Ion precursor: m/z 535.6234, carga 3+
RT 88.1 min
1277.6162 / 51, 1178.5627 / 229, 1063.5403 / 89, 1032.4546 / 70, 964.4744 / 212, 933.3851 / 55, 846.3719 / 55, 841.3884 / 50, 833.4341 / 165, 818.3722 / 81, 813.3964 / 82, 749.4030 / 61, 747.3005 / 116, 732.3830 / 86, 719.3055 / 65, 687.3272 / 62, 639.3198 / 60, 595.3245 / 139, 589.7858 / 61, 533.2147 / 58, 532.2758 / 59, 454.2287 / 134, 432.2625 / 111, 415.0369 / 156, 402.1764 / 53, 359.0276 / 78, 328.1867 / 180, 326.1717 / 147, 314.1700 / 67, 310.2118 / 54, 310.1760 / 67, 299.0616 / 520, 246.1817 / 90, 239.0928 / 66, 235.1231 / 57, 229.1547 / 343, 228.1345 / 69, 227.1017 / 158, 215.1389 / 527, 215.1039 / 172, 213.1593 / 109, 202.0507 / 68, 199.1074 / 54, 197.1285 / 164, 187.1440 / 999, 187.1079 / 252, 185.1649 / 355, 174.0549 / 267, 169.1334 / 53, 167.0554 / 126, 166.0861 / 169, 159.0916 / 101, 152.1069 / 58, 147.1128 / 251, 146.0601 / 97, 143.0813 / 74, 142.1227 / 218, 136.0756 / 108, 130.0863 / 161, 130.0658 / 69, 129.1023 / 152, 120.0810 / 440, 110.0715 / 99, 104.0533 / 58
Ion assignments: 147.1128 = y1 +K | 246.1817 = y2 +V | 432.2625 = y3 +W | 595.3245 = y4 +Y | 732.3830 = y5 +H | 833.4341 = y6 +T | 964.4744 = y7 +M | 1063.5403 = y8 +V | 532.2758 = y8^2 | 1178.5627 = y9 +D | 589.7858 = y9^2 | 1277.6162 = y10 +V | 639.3198 = y10^2 | 215.1389 = b2 +IT | 129.1023 = y1-18 | 130.0863 = y1-17 | 229.1547 = y2-17 | 197.1285 = b2-18 | 310.2118 = b3-18 | 187.1440 = a2 | 185.1649 = int LV-28 | 187.1079 = int VD-28 | 213.1593 = int LV | 215.1039 = int VD | 314.1700 = int VDV | 328.1867 = int LVD | 402.1764 = int THY | 533.2147 = int MTHY | 104.0533 = immonium M | 110.0715 = immonium H | 136.0756 = immonium Y | 159.0916 = immonium W
Candidate: ITLVDVMTHYWVK - 99%
Mods: none
Chemical formula: C76H117N17O19S
Mass error: +3.2 ppm
Intensity explained: 59%
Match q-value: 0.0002
From protein: Aurora kinase B (aurB, Q9VKN7)
Measured neutral mass: 1603.848 Da
Order not fixed by the main ion series: I1-T2

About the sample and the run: The sample is from Drosophila melanogaster. Protein digestion was performed with trypsin. Setup: Q Exactive, HCD.